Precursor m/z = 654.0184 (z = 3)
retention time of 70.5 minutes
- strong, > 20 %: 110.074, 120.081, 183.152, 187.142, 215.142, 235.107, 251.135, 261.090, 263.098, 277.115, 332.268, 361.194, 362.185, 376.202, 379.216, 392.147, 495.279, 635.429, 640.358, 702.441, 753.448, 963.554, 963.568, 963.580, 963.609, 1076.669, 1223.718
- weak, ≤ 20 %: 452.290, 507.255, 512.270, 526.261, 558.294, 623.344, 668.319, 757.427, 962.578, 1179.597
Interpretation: TLDFEMFLPILQHISR (0.90)
Mods: none
Monoisotopic mass: 1959.0288 Da
Precursor error: +2.3 ppm
Share of listed intensity explained: 46%
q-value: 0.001
Protein: Myosin light chain 4 (Myl4, P09541)
Residues the ladder does not order: T1-L2, D3-M6, P9-I10, Q12-R16
Fragment annotation:
* 187.142 = a2
* 702.441 = internal-PILQHI
* 1076.669 = y9
* 379.216 = internal-LQH
* 392.147 = internal-DFE
* 963.568 = y8
* 640.358 = y5
* 120.081 = Imm-F
* 495.279 = y4-NH3
* 215.142 = b2
* 753.448 = y6
* 1223.718 = y10
* 110.074 = Imm-H
* 452.290 = internal-PILQ
* 623.344 = y5-NH3

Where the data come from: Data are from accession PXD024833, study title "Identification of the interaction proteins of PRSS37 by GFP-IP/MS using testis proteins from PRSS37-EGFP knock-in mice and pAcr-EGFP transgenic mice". The sample was sourced from Mus musculus. Sample conditions: material: testis; genotype: PRSS37-EGFP knock-in heterozygous; extract: anti-GFP immunoprecipitation. The proteins had been digested by trypsin. Mass spectrometer used: TripleTOF 5600.